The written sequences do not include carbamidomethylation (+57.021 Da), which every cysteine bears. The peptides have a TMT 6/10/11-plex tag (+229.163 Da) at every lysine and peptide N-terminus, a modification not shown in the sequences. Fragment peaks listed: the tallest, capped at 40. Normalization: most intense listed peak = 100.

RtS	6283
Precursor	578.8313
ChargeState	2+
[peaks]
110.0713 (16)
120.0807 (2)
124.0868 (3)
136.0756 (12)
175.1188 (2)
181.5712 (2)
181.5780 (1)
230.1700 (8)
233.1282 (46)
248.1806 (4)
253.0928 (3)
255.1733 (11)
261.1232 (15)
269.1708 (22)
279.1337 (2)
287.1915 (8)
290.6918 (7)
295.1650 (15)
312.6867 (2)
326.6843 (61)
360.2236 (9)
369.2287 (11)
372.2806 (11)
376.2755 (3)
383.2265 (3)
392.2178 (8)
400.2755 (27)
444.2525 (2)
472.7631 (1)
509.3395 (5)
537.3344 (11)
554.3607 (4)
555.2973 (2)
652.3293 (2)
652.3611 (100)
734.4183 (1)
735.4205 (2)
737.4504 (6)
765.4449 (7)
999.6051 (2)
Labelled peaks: {"y2": 295.1650, "y3": 392.2178, "b1": 287.1915, "b2": 400.2755, "b3": 537.3344, "b4": 652.3611, "b4^2": 326.6843, "b5": 765.4449, "b5^2": 383.2265, "a2": 372.2806, "a3": 509.3395, "a5": 737.4504, "internal-PY-CO": 233.1282, "internal-HD": 253.0928, "internal-PY": 261.1232, "immonium H": 110.0713, "immonium Y": 136.0756, "cleaved tag": 230.1700}
Call: GLHDIPYL
Confidence: confident
Mass error: -0.9 ppm
Intensity explained: 79%
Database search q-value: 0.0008
Precursor neutral mass: 1155.648 Da

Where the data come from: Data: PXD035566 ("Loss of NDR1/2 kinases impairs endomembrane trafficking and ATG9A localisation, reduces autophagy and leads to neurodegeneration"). The sample analysed here came from Mus musculus. Sample details: strain: C57BL/6J background; material: hippocampus; time: postnatal day 20; extract: total proteome (phospho-enrichment flow-through), high-pH reversed-phase fraction; tmt mix: 5 control and 5 Ndr1/2 double knockout hippocampi; fraction: high-pH fraction 4. Proteins were subjected to digestion with trypsin. Instrument: Orbitrap Eclipse (fragmentation by HCD).